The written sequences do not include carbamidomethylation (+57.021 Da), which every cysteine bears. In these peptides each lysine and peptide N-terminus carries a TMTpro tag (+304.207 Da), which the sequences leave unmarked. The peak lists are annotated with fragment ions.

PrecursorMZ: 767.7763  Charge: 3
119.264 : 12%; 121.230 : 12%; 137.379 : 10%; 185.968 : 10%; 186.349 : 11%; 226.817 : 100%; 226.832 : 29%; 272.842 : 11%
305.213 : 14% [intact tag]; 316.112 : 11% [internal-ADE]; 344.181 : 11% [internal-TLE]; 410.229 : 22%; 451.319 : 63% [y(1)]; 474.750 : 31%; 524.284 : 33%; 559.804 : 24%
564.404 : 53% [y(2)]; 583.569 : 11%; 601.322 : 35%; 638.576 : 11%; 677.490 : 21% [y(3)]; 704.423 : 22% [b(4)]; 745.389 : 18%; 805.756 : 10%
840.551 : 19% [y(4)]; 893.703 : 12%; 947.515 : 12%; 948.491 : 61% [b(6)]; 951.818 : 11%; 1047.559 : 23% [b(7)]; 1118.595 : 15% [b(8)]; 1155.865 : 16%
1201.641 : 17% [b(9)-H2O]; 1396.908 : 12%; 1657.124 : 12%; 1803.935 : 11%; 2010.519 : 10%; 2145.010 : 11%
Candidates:
- NLTADEVATLEYLLK (confidence 0.99)
Modifications: only the fixed ones
Formula: C92[13C]14H175N19[15N]4O32
Share of listed intensity explained: 40%
Bond coverage: 8 of 14
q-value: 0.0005
Residues whose order the peaks leave open: N1-A4, D5-E6, T9-E11

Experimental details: Digest: trypsin. Data were collected on Orbitrap Fusion Lumos.